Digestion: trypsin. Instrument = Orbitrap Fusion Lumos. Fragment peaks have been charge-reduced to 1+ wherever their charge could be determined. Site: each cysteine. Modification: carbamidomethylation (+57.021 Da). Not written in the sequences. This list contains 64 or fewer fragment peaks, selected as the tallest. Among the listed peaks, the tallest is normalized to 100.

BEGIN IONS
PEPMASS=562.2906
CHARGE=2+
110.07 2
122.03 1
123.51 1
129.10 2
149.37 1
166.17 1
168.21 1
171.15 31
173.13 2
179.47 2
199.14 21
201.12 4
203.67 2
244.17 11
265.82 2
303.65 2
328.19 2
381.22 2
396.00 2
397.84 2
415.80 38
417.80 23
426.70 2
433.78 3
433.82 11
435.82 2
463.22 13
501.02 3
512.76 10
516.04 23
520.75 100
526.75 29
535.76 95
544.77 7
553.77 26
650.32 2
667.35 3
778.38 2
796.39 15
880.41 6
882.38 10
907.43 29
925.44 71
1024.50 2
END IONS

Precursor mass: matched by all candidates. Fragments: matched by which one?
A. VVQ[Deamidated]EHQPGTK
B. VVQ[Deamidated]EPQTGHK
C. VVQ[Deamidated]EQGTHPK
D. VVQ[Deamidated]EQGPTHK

Best fit: C
Matched ions (b and y): 8 for A, 8 for B, 11 for C and 8 for D.

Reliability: very strong, 99%
Ion assignments:
m/z 244.17: y2+
m/z 381.22: y3+
m/z 667.35: y6+
m/z 796.39: y7+
m/z 925.44: y8+
m/z 463.22: y8++
m/z 1024.50: y9+
m/z 512.76: y9++
m/z 199.14: b2+
m/z 328.19: b3+
m/z 880.41: b8+
m/z 129.10: y1-H2O+
m/z 650.32: y6-NH3+
m/z 778.38: y7-H2O+
m/z 907.43: y8-H2O+
m/z 171.15: a2+
m/z 110.07: H immonium